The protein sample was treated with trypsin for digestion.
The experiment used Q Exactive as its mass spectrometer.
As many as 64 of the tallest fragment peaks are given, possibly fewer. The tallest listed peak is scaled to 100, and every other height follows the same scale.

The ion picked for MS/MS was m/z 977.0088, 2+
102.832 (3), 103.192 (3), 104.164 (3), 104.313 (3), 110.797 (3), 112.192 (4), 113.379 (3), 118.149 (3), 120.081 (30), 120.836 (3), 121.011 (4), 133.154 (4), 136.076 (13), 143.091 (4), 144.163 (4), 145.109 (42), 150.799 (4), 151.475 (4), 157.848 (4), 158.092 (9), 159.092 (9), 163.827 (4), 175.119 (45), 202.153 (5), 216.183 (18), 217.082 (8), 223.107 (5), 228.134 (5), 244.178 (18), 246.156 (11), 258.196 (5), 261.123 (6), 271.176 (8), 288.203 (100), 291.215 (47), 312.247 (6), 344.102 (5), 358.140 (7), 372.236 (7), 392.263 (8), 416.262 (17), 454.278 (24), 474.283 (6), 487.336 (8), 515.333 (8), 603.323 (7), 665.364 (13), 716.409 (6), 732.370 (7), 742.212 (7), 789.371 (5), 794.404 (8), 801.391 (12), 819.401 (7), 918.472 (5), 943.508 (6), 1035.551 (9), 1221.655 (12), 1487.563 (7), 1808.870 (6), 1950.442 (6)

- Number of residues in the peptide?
  The peptide is 16 residues long.

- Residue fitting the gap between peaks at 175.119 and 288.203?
  The difference is 113.084, which corresponds to leucine or isoleucine (L/I), residue mass 113.084.

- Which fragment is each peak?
    175.12 y1 +R
  288.20 y2 +L
  665.36 y5 +YVD
  794.40 y6 +E
  1035.55 y8 +IQ
  1221.66 y10 +SV
  244.18 b1 +[+144.1021]-V
  372.24 b2 +Q
  603.32 b5 +SGS
  732.37 b6 +E
  819.40 b7 +S
  918.47 b8 +V
  158.09 y1-NH3
  271.18 y2-NH3
  801.39 b7-H2O
  216.18 a1
  217.08 SE internal
  136.08 immonium Y
  145.11 whole tag

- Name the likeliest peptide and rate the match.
  [+144.1021]-VQSGSESVIQEYVDLR
Estimated confidence: 0.99
Alternatives: none

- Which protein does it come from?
  Plectin (Plec, Q9QXS1), residues 1450 to 1465.

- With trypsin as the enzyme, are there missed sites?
  It has none.

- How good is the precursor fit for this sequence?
  Theory gives m/z 977.0059; the error is then +3.0 ppm.